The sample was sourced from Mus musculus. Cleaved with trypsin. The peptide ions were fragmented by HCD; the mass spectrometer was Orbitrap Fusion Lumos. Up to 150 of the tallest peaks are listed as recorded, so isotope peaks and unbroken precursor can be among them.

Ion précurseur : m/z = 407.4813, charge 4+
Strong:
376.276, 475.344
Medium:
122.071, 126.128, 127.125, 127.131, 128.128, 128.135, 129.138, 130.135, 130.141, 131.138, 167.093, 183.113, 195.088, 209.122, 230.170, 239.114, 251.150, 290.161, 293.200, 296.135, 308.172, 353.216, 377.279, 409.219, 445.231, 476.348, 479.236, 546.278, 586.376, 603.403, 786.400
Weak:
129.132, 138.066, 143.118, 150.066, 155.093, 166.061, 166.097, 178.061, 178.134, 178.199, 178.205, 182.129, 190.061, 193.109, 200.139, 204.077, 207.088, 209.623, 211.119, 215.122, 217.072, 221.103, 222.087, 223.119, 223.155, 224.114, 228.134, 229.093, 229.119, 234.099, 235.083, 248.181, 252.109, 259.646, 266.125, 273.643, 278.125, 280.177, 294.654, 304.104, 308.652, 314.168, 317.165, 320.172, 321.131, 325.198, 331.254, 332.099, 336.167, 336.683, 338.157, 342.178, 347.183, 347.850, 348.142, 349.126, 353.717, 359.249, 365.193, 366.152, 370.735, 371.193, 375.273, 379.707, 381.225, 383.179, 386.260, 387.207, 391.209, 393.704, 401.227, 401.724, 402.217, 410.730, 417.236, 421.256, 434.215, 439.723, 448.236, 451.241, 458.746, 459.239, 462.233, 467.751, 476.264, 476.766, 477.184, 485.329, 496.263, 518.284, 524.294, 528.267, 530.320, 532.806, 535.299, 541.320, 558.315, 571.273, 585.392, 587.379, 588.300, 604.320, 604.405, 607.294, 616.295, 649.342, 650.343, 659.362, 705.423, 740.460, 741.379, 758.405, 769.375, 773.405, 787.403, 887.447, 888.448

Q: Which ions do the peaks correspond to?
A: 376.28: y(1) | 475.34: y(2) | 603.40: y(3) | 740.46: y(4) | 370.74: y(4)++ | 541.32: y(7)++ | 239.11: b(2) | 296.14: b(3) | 409.22: b(4) | 546.28: b(5) | 273.64: b(5)++ | 659.36: b(6) | 773.41: b(7) | 387.21: b(7)++ | 887.45: b(8) | 342.18: b(9)+++ | 359.25: y(1)-NH3 | 585.39: y(3)-H2O | 586.38: y(3)-NH3 | 476.26: y(6)-NH3++ | 532.81: y(7)-NH3++ | 221.10: b(2)-H2O | 278.13: b(3)-H2O | 391.21: b(4)-H2O | 528.27: b(5)-H2O | 211.12: a(2) | 381.23: a(4) | 518.28: a(5) | 167.09: int(HG-CO) | 195.09: int(HG) | 200.14: int(LN-CO) | 223.16: int(LH-CO) | 224.11: int(NH-CO) | 228.13: int(LN) | 229.09: int(NN) | 251.15: int(LH) | 252.11: int(NH) | 266.13: int(HQ) | 308.17: int(HGL) | 365.19: int(HLN) | 366.15: int(NNH) | 421.26: int(GLHL) | 445.23: int(HGLH) | 479.24: int(HLNN) | 230.17: cleaved tag | 126.13: tag reporter | 127.13: tag reporter | 127.13: tag reporter | 128.13: tag reporter | 128.14: tag reporter | 129.13: tag reporter | 129.14: tag reporter | 130.14: tag reporter | 130.14: tag reporter | 131.14: tag reporter | 377.28: y(1) iso1 | 476.35: y(2) iso1 | 476.77: y(6)-NH3++ iso1 | 587.38: y(3)-NH3 iso1 | 604.41: y(3) iso1 | 888.45: b(8) iso1

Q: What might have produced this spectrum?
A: THGLHLNNHQVK[TMT6plex] [99%]

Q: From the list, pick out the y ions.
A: y1, y2, y3, y4 and y7.

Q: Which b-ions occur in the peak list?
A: b2, b3, b4, b5, b6, b7, b8 and b9.